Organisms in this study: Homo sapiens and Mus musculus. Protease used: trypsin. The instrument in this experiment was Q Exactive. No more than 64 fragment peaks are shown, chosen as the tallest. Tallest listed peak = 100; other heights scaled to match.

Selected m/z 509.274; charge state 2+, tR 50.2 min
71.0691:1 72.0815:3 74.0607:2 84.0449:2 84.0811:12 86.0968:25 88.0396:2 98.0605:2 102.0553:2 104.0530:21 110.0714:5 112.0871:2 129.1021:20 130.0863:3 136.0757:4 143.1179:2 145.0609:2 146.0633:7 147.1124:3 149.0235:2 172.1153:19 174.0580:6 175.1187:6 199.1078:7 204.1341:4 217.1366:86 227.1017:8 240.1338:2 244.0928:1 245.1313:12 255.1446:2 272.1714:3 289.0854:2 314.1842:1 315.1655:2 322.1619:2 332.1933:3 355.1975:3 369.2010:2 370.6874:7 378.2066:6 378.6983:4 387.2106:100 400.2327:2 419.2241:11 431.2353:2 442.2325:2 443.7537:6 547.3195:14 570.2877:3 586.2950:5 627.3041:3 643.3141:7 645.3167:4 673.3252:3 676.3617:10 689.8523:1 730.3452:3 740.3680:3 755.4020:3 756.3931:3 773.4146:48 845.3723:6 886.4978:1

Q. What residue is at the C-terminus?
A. Lysine [K].

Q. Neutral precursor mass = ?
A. 1016.533 Da, which is the difference m/z − 1.00728 multiplied by 2.

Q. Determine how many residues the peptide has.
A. 9 residues.

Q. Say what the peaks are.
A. y1 147.1124, y2 204.1341, y3 332.1933, y4 419.2241, y5 547.3195, y6 676.3617, y7 773.4146, y7++ 387.2106, y8 886.4978, y8++ 443.7537, b2 245.1313, y1-H2O 129.1021, y1-NH3 130.0863, y3-H2O 314.1842, y3-NH3 315.1655, y7-H2O 755.4020, y7-NH3 756.3931, y7-H2O++ 378.2066, y7-NH3++ 378.6983, a2 217.1366, int PE-CO 199.1078, int PE 227.1017, int PEK 355.1975, int PEKS 442.2325, int PEKSQ 570.2877, imm. E-H2O 84.0449, imm. K-NH3 84.0811, imm. L/I 86.0968, imm. E 102.0553, imm. M 104.0530

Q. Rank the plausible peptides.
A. MLPEKSQGK (0.99)

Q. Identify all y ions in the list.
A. y1, y2, y3, y4, y5, y6, y7 and y8.

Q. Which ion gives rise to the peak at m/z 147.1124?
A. The peak at m/z 147.1124 comes from y1, that is, the last residue (K), charge 1+.

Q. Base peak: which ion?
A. m/z 387.2106, ion y7++, the last 7 residues (PEKSQGK), charge 2+.

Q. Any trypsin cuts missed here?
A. Count: 1. Location: after K5.